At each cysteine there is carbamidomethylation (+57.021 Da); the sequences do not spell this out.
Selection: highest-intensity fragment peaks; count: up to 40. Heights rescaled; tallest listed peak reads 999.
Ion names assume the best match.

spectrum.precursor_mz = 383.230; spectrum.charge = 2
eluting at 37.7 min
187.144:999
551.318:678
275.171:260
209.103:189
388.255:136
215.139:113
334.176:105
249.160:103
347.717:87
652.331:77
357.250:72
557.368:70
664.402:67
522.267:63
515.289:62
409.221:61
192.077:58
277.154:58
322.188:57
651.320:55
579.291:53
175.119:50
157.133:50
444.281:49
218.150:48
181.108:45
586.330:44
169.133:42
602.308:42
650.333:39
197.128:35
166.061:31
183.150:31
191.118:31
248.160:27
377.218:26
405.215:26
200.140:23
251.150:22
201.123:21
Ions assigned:
- y2, 218.150
- y3, 275.171
- y4, 388.255
- y5, 551.318
- y6, 664.402
- b2, 215.139
- y2-H2O, 200.140
- y2-NH3, 201.123
- b2-H2O, 197.128
- a2, 187.144
- internal IY-CO, 249.160
- internal IY, 277.154
- internal YLG, 334.176
- internal YLGA, 405.215
Shortlist: {"TIYLGAK": "99%"}
Molecular formula: C36H60N8O10 | Explained intensity: 65% | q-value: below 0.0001 | Residues the ladder does not order: A6-K7

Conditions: Sample species: Aquifex aeolicus. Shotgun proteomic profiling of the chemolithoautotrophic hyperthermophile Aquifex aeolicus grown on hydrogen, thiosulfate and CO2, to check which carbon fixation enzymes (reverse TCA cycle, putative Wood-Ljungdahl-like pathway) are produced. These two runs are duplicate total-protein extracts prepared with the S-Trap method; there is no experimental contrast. Sample conditions: strain: VF5; material: cells; medium: SME mineral medium with thiosulfate under H2/CO2; time: late exponential phase; extract: total protein extract (5% SDS), S-Trap digestion. Proteins were proteolysed with trypsin. Tandem mass spectra were obtained on Q Exactive by means of HCD fragmentation.